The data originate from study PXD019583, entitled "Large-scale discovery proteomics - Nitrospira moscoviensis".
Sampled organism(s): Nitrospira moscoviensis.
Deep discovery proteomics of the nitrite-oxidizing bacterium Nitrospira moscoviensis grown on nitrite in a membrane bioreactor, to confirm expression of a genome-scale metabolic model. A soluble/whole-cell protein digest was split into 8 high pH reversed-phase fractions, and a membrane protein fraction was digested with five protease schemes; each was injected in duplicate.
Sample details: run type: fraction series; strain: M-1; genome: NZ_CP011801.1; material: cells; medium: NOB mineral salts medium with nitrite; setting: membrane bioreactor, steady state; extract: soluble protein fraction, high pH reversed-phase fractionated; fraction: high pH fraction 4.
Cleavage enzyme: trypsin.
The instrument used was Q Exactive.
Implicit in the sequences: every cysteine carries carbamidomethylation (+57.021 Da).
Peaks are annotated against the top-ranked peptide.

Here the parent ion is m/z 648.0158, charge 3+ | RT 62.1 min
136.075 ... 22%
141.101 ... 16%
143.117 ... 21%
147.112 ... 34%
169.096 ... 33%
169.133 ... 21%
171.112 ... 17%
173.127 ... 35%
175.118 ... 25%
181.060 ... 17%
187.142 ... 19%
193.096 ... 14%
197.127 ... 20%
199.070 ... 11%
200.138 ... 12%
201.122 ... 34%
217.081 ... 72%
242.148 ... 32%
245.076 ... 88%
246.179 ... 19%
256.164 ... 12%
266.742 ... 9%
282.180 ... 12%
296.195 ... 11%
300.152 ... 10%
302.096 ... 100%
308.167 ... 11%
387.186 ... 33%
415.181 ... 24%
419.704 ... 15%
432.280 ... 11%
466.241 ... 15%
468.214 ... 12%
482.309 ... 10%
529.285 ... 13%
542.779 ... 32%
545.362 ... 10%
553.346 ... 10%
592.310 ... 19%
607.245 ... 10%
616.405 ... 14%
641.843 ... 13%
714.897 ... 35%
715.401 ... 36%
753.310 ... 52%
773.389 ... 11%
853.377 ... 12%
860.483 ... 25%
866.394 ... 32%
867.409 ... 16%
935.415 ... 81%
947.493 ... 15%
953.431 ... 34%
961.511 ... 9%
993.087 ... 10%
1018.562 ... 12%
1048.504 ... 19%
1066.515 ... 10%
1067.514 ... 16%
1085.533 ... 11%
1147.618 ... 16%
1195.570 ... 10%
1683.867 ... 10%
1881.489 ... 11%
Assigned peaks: 147.11 = y1 +K | 246.18 = y2 +V | 173.13 = y3++ +V | 482.31 = y4 +H | 553.35 = y5 +A | 1018.56 = y10 | 1147.62 = y11 +E | 714.90 = y14++ +PAL | 245.08 = b2 +DE | 302.10 = b3 +G | 415.18 = b4 +I | 217.08 = a2 | 387.19 = a4 | 242.15 = int AVA | 282.18 = int PAL | 300.15 = int EGI | 715.40 = y14++ isotope
Best hit: DEGIVPALESAHAVAHVVK
ID confidence: 99%
Calculated monoisotopic mass: 1941.0320 Da
Error: -3.3 ppm
Share of listed intensity explained: 40%
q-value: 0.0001
Source protein: Tryptophan synthase beta chain (trpB, A0A0K2GDL4)
Position in protein: 327-345
Precursor neutral mass: 1941.026 Da
Order not fixed by the main ion series: D1-E2, P6-L8, S10-V14